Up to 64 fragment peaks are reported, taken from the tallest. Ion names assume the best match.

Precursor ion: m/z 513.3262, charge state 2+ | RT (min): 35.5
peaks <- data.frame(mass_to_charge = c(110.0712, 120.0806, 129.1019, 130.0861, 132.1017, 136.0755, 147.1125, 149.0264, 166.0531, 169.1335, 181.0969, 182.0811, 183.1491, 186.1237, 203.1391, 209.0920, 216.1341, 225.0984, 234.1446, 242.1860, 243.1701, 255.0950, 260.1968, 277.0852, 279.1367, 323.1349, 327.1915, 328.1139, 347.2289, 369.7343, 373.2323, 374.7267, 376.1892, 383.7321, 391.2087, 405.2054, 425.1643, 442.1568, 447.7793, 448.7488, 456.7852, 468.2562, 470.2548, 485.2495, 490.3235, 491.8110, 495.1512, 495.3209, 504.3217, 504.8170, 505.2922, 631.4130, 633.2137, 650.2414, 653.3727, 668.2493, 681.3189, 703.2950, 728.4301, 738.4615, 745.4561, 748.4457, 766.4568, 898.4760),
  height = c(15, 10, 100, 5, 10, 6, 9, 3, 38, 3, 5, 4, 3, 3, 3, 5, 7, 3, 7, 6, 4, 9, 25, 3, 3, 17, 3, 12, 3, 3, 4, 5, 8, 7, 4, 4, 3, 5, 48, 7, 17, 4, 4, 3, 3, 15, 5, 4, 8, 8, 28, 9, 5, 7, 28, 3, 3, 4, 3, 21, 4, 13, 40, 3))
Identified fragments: 132.1017 y1; 260.1968 y2; 468.2562 b4; 653.3727 b6; 327.1915 b6^2; 766.4568 b7; 383.7321 b7^2; 447.7793 b8^2; 242.1860 y2-H2O; 243.1701 y2-NH3; 748.4457 b7-H2O; 374.7267 b7-H2O^2; 169.1335 a2; 738.4615 a7; 504.3217 prec-H2O^2; 504.8170 prec-NH3^2
Peptide: PVRDGKIKL (95%)
Modifications: none
Mass error: -1.4 ppm
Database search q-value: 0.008
Organism: Homo sapiens
Neutral mass: 1024.638 Da
Order taken from the database: P1-D4, G5-K6

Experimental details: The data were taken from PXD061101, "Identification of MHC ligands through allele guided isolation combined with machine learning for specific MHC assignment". The sample was sourced from Homo sapiens. Sample details: strain: LP-1; material: cell line MHC class I immunopeptides; extract: 35% acetonitrile C18 elution. Take into account that no protease digestion was applied to these peptides. Fragmentation: HCD; instrument: Q Exactive.